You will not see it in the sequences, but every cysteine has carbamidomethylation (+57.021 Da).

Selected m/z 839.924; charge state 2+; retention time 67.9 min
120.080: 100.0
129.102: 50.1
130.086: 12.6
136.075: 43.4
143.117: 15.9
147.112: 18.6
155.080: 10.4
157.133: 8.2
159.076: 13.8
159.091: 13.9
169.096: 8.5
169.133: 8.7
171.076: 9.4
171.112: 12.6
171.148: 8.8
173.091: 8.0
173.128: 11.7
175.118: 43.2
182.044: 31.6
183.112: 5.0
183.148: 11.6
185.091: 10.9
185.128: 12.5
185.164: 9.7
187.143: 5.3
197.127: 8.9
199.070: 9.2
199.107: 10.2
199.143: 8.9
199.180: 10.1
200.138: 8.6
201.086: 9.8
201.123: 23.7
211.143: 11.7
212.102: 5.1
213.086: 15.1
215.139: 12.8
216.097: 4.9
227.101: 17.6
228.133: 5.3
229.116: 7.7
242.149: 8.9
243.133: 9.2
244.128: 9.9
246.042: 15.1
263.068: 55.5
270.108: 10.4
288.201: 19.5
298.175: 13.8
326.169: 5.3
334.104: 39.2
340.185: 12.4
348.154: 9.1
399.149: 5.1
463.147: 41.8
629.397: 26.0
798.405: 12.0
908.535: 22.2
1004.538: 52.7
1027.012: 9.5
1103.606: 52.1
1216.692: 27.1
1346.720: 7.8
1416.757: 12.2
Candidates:
* DM[+15.9949]AEIVYPDIVELR | 0.99
Modified residues: oxidation on M2
Chemical formula: C74H119N17O25S
Theoretical neutral mass: 1677.8284 Da
Cleavages seen: 8 of 13
Source protein: YdbS-like PH domain-containing protein (PTTT1_LOCUS22544, A0A8J9X4Q9)
Residues: 71-84
Taxon: Phaeodactylum tricornutum
Observed mass: 1677.833 Da
Stretches of unproven order: D1-M2, Y7-D9, I10-E12
Peaks accounted for:
mz,ion
263.07,b2
1004.54,y8
1103.61,y9
136.08,imm. Y
175.12,y1
463.15,b4
334.10,b3
1216.69,y10
629.40,y5
288.20,y2
1416.76,y12
270.11,b3-CH4SO
199.07,b2-CH4SO
326.17,int PDI
399.15,b4-CH4SO

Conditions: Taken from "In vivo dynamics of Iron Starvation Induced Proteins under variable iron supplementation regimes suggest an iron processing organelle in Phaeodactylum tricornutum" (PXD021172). In terms of species, the sample is from Phaeodactylum tricornutum. The study follows the in vivo localisation of fluorescently tagged iron starvation induced proteins in the diatom Phaeodactylum tricornutum under different iron sources and iron status. A global proteomic analysis compared iron-deficient cells with iron-deficient cells exposed to the siderophore-analogue gallium-desferrichrome (Ga(III)-DFCH) to identify cellular responses to siderophores. Conditions of this sample: material: cells. Digest: trypsin. Acquired on Q Exactive Plus.